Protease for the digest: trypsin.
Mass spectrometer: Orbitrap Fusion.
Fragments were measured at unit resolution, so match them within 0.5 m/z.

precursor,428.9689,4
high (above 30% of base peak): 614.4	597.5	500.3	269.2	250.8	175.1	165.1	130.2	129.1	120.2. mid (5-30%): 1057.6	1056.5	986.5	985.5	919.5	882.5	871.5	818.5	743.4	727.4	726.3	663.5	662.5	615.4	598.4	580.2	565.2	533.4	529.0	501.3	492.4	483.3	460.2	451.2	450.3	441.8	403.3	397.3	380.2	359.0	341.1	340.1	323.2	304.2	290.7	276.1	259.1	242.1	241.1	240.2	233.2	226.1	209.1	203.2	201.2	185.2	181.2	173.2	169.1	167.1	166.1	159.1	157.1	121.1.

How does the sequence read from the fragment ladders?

In neutral form, the 4+ precursor at m/z 428.9689 has a mass of 1711.846 Da.

For the y series, read from the C-terminus and start from water plus a proton (19.018):
y1 175.1: +156.1 = R
y2 304.2: +129.1 = E
y3 403.3: +99.1 = V
y4 500.3: +97.0 = P
y5 614.4: +114.1 = N
y6 743.4: +129.0 = E
y7 871.5: +128.1 = K/Q
y8 985.5: +114.0 = N
y9 1056.5: +71.0 = A
Whole peptide (MH+) minus the last y ion: 656.4 = a gap (residues unknown)

That gives {656.4}AN(K/Q)ENPVER; these steps do not settle the rest.

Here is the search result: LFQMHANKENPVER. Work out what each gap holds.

Gap 656.4 -> LFQMH (656.310)
Whole peptide: calculated 1711.846 Da, measured 1711.846.

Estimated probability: 99%
Peak identities: 120.2 Imm-F, 157.1 y1-H2O, 175.1 y1, 233.2 a2, 250.8 y4(2+), 304.2 y2, 403.3 y3, 483.3 y4-NH3, 500.3 y4, 501.3 y4+i, 529.0 y9(2+), 597.5 y10(2+), 614.4 y5, 615.4 y5+i, 726.3 y6-NH3, 727.4 y6-NH3+i, 743.4 y6, 871.5 y7, 985.5 y8, 986.5 y8+i, 1056.5 y9, 1057.6 y9+i